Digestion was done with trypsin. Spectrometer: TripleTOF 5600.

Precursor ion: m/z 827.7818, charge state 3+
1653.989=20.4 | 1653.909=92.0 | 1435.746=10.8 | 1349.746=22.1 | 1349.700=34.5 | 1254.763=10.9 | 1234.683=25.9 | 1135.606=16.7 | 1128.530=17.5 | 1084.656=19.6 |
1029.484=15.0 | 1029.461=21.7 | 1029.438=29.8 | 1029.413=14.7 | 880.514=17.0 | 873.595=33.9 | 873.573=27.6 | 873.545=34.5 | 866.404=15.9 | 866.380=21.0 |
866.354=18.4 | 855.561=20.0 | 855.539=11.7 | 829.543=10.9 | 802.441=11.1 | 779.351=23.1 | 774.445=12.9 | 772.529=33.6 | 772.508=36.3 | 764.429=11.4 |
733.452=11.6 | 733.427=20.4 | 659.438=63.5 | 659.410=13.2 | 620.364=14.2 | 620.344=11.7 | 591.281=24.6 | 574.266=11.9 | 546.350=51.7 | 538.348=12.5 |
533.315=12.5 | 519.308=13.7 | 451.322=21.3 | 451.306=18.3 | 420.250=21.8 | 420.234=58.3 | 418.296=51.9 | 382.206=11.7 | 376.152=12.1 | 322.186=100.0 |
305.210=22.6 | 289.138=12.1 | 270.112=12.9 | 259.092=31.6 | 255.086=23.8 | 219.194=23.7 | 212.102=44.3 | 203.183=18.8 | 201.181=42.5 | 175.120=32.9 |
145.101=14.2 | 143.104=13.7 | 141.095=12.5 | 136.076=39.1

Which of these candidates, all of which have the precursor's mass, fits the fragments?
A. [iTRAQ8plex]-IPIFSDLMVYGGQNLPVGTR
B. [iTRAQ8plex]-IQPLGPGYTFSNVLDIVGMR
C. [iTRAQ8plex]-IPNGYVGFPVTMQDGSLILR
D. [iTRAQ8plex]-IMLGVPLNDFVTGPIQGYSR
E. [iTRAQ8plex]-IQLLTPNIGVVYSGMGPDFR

E, namely [iTRAQ8plex]-IQLLTPNIGVVYSGMGPDFR.

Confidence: 99%
Interpreted peaks:
ion	m/z
immonium Y	136.076
y1	175.120
whole tag	305.210
y2	322.186
internal PNIG	382.206
b1	418.296
b2	546.350
y5-17	574.266
y5	591.281
b3	659.438
b4	772.529
y7	779.351
b5-18	855.561
y8	866.380
b5	873.573
y9	1029.438
b7	1084.656
y10	1128.530
b9	1254.763